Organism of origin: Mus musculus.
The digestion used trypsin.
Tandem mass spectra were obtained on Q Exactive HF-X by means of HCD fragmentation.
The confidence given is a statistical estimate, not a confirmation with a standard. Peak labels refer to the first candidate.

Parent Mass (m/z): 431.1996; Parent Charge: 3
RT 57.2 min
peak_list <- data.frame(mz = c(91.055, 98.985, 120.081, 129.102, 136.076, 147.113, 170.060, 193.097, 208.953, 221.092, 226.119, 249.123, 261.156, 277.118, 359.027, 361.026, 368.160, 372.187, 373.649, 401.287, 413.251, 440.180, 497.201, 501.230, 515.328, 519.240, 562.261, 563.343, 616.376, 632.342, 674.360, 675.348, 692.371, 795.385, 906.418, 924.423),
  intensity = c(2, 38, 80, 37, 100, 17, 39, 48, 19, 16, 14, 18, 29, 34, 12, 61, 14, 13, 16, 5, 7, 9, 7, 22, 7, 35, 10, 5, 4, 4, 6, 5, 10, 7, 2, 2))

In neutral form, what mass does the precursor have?
From (m/z − 1.00728) × 3 we get 1290.577 Da.

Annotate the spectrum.
- 147.11: y1 +K
- 261.16: y2 +N
- 519.24: y4 +EE
- 795.39: y6 +YI
- 924.42: y7 +E
- 221.09: b2 +GY
- 368.16: b3 +F
- 497.20: b4 +E
- 129.10: y1-H2O
- 372.19: y3-H2O
- 501.23: y4-H2O
- 906.42: y7-H2O
- 193.10: a2
- 249.12: int. FE-CO
- 277.12: int. FE
- 440.18: int. YFE
- 120.08: F immonium
- 136.08: Y immonium

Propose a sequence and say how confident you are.
* GYFEYIEENK [near certain, 99%]
Likely interfering peptide: RFEELTNLIR/3 at m/z 430.91, with y3 401.29, y4 515.33, b4 562.26, y5 616.38, b5 675.35